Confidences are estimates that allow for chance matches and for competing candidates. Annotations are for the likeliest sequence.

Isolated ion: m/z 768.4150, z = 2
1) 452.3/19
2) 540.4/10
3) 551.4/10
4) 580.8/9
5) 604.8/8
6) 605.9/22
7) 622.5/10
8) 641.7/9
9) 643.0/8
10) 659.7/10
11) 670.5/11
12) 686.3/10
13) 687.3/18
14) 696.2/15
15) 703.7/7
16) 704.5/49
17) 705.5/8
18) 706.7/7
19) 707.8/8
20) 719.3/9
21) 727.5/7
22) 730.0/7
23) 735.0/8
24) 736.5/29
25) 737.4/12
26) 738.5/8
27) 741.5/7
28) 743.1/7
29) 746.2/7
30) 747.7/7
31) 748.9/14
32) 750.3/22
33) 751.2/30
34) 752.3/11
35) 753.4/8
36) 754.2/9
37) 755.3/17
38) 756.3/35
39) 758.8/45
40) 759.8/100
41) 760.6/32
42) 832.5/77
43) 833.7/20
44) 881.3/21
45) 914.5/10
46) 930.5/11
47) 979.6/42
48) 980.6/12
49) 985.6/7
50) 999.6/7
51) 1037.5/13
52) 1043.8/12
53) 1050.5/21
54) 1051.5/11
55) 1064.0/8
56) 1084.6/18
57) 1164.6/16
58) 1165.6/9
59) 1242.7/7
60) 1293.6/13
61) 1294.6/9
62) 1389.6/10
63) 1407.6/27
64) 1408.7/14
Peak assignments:
* 452.3 = y4
* 551.4 = y5
* 622.5 = y6
* 832.5 = y8
* 979.6 = y9
* 1050.5 = y10
* 1164.6 = y11
* 1293.6 = y12
* 1407.6 = y13
* 914.5 = b8
* 985.6 = b9
* 1084.6 = b10
* 1242.7 = b12
* 1389.6 = b13
* 686.3 = b6-H2O
* 687.3 = b6-NH3
* 704.5 = b6 or y13(2+)
* 980.6 = y9 iso1
* 1051.5 = y10 iso1
* 1165.6 = y11 iso1
* 1294.6 = y12 iso1
* 1408.7 = y13 iso1
ID: KNENAFPIAVSAFK, 99%
PTMs: none; Molecular formula: C71H110N18O20; Mass error: +0.7 ppm; Share of listed intensity explained: 39%; Bonds covered: 11 of 13; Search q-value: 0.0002; Measured neutral mass: 1534.815 Da; Stretches of unproven order: P7-I8, S11-A12

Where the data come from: Organisms in this study: Bathymodiolus thermophilus and Bathymodiolus azoricus. The sample: material: gill tissue. Digestion: trypsin. Fragment tolerance: 0.5 m/z.